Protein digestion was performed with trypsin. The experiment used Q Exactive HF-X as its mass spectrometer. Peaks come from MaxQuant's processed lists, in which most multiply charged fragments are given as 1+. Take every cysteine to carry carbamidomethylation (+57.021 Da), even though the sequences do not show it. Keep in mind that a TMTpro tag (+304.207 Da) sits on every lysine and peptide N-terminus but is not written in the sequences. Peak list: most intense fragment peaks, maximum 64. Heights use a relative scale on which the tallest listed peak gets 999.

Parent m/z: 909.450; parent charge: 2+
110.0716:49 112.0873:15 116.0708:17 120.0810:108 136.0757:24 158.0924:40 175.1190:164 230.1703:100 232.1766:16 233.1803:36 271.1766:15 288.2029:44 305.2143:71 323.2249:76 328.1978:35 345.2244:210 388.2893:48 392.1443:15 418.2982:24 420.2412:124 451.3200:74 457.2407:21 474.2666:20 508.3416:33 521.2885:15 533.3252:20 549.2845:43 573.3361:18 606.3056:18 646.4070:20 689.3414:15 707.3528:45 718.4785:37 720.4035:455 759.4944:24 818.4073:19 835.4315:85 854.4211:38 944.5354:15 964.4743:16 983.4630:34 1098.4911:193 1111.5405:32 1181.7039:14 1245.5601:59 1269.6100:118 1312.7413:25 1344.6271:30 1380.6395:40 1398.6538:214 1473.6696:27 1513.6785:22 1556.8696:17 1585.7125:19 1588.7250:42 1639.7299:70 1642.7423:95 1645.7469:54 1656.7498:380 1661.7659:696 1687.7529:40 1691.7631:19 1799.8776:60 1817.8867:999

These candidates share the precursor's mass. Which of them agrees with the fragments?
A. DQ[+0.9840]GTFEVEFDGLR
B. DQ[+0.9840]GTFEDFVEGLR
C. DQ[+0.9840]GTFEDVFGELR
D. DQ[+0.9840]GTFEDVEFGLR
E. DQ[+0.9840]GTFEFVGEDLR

Option B, DQ[+0.9840]GTFEDFVEGLR. Tally of matched b and y ions: 15 for A, 21 for B, 17 for C, 17 for D and 13 for E.

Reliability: firm
Ions assigned: {"112.0873": "imm(R-NH3)", "120.0810": "imm(F)", "158.0924": "y1-NH3", "175.1190": "y1", "271.1766": "y2-NH3", "288.2029": "y2", "305.2143": "intact tag", "328.1978": "y3-NH3", "345.2244": "y3", "392.1443": "int FED", "420.2412": "b1", "457.2407": "y4-NH3", "474.2666": "y4", "521.2885": "a2", "549.2845": "b2", "573.3361": "y5", "606.3056": "b3", "689.3414": "b4-H2O", "707.3528": "b4", "720.4035": "y6", "818.4073": "y7-NH3", "835.4315": "y7", "854.4211": "b5", "964.4743": "y8", "983.4630": "b6", "1098.4911": "b7", "1111.5405": "y9", "1245.5601": "b8", "1269.6100": "y11", "1344.6271": "b9", "1380.6395": "y12-H2O", "1398.6538": "y12", "1473.6696": "b10", "1513.6785": "b11-NH3", "1817.8867": "precursor"}